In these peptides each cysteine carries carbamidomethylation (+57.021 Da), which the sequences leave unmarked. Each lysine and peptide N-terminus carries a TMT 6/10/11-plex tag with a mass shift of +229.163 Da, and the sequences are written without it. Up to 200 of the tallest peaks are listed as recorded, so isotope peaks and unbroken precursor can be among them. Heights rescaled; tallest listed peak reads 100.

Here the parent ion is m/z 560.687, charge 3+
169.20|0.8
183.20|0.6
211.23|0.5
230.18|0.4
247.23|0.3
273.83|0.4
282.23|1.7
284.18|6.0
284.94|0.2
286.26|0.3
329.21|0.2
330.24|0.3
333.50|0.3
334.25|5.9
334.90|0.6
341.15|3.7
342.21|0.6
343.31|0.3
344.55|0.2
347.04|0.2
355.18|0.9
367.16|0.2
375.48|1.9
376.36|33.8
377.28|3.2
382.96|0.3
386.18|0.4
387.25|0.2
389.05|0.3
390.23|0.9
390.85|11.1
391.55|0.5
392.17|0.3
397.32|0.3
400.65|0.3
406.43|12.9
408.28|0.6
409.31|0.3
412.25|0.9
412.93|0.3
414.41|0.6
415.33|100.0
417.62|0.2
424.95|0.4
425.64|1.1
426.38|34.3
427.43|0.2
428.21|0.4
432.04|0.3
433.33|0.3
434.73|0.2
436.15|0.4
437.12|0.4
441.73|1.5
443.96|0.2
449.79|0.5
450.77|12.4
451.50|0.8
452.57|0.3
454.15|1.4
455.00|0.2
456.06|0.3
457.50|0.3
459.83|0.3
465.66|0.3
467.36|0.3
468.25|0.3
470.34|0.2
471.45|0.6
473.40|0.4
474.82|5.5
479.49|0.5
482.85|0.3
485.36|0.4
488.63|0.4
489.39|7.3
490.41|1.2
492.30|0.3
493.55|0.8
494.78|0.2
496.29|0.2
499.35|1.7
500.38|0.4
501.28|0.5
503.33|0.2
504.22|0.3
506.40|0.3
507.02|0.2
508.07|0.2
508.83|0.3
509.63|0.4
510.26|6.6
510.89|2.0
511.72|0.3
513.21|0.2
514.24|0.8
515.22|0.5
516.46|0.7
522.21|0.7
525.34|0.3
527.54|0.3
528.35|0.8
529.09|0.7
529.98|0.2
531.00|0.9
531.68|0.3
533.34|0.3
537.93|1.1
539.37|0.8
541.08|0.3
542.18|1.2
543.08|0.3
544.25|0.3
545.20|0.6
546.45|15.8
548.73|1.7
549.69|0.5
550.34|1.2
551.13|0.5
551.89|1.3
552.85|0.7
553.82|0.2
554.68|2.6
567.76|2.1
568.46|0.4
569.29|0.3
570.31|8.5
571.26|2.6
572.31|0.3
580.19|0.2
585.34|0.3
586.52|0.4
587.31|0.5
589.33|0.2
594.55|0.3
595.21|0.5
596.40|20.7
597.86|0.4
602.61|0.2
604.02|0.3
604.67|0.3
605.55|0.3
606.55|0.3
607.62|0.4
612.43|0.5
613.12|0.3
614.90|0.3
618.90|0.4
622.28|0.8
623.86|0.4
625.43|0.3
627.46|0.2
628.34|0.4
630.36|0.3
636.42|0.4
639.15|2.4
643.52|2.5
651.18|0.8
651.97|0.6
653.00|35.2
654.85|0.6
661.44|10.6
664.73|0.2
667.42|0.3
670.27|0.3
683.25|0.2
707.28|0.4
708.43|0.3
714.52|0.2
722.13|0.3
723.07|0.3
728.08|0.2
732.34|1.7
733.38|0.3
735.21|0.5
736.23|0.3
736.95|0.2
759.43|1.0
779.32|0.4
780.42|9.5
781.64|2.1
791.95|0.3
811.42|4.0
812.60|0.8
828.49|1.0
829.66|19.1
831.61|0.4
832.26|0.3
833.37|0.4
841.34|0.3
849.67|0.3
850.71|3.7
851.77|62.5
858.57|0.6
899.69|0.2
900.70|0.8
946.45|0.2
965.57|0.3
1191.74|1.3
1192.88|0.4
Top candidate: VGLAPIAPADGLK
Probability: 99%
Modified residues: only the fixed ones
Formula: C72[13C]8H136N16[15N]2O20
Cleavages seen: 9 of 12
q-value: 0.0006
Source protein: Narbonolide/10-deoxymethynolide synthase PikA1 (PAPYR_8948, A0ABQ8U9J5)
Order not shown by the fragments: V1-A4
Annotation:
334.25 → b5++
376.36 → y1+
377.28 → y1+ iso1
390.85 → b6++
406.43 → y6-H2O++
415.33 → y6++
426.38 → b7++
450.77 → y7++
474.82 → b8++
489.39 → y2+
490.41 → y2+ iso1
510.26 → b9++
546.45 → y3+
554.68 → prec-H2O+++
567.76 → b10++
570.31 → b4+
571.26 → b4+ iso1
596.40 → b11++
639.15 → y11-H2O++
643.52 → y4-H2O+
653.00 → b12++
661.44 → y4+
780.42 → b6+
829.66 → y6+
851.77 → b7+

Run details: Organism(s): Paratrimastix pyriformis. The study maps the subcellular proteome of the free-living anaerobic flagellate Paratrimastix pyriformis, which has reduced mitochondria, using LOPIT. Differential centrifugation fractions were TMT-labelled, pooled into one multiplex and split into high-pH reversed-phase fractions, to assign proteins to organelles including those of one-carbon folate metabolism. Experimental condition: material: cells; tmt channels: differential centrifugation subcellular fractions (LOPIT). Cleaved with trypsin. Spectra were acquired by CID fragmentation; the instrument was Orbitrap Fusion. Low-resolution MS/MS; allow 0.5 m/z on fragment masses.